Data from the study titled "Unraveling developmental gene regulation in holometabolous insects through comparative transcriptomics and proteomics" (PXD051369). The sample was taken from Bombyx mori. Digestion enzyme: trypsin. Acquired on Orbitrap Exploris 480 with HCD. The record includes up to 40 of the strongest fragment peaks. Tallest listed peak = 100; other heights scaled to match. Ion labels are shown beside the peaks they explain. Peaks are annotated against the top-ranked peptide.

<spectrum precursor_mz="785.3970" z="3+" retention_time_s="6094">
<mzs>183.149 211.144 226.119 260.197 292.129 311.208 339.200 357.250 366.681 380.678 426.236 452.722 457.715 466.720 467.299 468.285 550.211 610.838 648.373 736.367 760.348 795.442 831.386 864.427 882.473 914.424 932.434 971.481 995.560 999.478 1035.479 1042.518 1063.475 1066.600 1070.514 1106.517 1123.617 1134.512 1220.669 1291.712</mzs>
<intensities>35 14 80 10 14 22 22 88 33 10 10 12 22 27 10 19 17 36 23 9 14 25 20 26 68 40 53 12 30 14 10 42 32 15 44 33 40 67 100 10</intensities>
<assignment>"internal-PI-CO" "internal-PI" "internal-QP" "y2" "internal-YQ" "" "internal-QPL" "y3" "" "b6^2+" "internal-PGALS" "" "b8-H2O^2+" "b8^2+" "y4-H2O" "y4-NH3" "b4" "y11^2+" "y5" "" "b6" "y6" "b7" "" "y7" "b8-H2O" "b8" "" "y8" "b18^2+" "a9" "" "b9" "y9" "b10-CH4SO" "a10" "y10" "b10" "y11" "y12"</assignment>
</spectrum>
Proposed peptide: M[Oxidation]RDMPIATMAPGALSFYQPLK
Match probability: 55%
Next best: MRDM[Oxidation]PIATMAPGALSFYQPLK (prob. 45%)
Observed mass: 2353.169 Da